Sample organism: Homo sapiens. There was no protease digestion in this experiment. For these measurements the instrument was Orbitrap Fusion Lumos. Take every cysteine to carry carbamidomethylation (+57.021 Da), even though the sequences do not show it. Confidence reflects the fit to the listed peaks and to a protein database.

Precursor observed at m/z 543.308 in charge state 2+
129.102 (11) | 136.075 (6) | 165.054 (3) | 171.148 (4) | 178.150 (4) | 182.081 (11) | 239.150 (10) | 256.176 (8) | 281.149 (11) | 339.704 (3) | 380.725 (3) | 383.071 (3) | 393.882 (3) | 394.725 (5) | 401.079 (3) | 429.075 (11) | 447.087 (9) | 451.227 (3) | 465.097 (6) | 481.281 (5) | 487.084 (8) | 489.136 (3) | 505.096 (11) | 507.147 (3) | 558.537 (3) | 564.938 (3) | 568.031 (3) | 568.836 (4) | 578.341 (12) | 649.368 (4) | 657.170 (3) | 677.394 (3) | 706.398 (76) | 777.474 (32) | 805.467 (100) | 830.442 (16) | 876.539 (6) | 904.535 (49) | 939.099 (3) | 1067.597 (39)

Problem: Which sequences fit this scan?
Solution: VRPPQQVVY
Assignment confidence: 99%

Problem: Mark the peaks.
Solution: 136.08 (immonium Y), 182.08 (y1), 239.15 (b2-NH3), 256.18 (b2), 281.15 (y2), 394.73 (b7-NH3++), 451.23 (internal-PPQQ), 578.34 (b5), 649.37 (internal-PPQQVV), 706.40 (b6), 777.47 (a7), 805.47 (b7), 830.44 (y7), 876.54 (a8), 904.54 (b8)

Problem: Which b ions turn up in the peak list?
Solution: b2, b5, b6, b7 and b8.